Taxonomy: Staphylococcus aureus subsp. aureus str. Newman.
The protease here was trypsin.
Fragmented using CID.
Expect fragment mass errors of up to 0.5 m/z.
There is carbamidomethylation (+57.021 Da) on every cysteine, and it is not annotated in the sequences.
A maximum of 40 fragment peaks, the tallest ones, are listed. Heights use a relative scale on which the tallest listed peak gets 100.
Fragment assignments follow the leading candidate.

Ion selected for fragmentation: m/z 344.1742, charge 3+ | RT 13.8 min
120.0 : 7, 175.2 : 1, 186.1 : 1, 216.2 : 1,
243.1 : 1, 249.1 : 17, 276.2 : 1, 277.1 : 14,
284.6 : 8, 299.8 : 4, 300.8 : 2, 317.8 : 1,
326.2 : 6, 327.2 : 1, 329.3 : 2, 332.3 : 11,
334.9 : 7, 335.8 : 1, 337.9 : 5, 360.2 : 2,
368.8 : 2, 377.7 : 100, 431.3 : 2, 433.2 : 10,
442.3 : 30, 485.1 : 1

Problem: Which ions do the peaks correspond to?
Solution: 284.6 = y5^2; 377.7 = y7^2 +GE; 442.3 = y8^2 +E; 277.1 = b2 +FE; 433.2 = y8-H2O^2; 249.1 = a2

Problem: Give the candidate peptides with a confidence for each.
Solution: {"FEGEHGAKR": "99%"}

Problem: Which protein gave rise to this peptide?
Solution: Enolase (eno, A6QF85), residues 261 to 269.

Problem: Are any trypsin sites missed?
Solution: The missed-cleavage count is 1, with no cut after K8.

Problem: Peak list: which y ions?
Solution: y5, y7 and y8.